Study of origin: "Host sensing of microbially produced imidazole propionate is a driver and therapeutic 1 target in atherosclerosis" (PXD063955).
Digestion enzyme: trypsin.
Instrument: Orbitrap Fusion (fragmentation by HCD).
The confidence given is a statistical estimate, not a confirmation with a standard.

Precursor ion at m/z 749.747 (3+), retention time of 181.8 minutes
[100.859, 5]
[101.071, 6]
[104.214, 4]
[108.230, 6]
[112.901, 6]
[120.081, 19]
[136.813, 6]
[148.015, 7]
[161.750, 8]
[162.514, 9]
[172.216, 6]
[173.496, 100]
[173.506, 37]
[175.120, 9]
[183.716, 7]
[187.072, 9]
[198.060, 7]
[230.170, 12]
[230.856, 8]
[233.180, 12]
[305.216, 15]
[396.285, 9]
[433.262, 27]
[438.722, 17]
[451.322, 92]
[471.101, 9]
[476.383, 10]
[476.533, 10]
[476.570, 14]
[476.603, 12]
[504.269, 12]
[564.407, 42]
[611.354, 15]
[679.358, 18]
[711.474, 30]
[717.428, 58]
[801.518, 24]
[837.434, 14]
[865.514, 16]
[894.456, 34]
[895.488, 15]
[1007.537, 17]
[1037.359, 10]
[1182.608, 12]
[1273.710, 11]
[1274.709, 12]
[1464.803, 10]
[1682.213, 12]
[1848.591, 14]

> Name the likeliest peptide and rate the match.
(+304.21)-SSEAASGIQQC(+57.02)LFLK(+304.21)
Estimated probability: 99%
Other contenders: none found

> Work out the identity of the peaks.
101.071 immonium Q; 120.081 immonium F; 305.216 cleaved tag; 451.322 y1; 564.407 y2; 679.358 b4; 711.474 y3; 837.434 b6; 894.456 b7; 1007.537 b8

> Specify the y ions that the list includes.
y1, y2 and y3.

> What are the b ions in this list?
b4, b6, b7 and b8.

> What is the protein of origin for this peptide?
E3 ubiquitin-protein ligase TRIM32 (Trim32, Q8CH72), residues 347 to 361.

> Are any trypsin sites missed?
Missed cleavages: none.